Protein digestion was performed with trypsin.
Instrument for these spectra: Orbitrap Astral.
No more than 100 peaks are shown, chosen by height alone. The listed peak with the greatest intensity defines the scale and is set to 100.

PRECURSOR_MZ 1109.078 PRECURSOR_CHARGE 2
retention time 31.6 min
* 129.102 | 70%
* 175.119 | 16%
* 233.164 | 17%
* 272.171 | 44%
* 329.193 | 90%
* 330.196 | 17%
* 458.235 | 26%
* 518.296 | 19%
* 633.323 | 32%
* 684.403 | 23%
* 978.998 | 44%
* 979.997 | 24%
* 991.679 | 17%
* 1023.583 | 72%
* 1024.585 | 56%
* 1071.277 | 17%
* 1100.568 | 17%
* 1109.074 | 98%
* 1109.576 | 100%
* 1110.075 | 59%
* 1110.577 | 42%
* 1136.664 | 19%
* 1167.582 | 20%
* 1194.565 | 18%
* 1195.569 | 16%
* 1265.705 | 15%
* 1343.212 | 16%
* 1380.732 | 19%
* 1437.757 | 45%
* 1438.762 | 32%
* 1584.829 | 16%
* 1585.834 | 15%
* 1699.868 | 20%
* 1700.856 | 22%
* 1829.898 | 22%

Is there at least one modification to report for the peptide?
No.

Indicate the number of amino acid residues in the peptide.
Residue count: 19.

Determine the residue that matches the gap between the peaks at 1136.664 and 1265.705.
Gap 129.041: glutamate (E), residue mass 129.043.

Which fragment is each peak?
y1 175.119, a2 233.164, y3 329.193, y3 iso1 330.196, y4 458.235, b4 518.296, b5 633.323, y6 684.403, y17(2+) 978.998, y9 1023.583, y9 iso1 1024.585, prec-17(2+) 1100.568, prec(2+) 1109.074, prec(2+) iso1 1109.576, prec(2+) iso2 1110.075, prec(2+) iso3 1110.577, y10 1136.664, b10 1194.565, b10 iso1 1195.569, y11 1265.705, y12 1380.732, y13 1437.757, y13 iso1 1438.762, y14 1584.829, y14 iso1 1585.834

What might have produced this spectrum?
FLKEDFGDELPEIILEPGR
Match confidence: very strong

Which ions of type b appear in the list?
b4, b5 and b10.

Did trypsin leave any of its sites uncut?
1, namely after K3.

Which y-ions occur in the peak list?
y1, y3, y4, y6, y9, y10, y11, y12, y13, y14 and y17.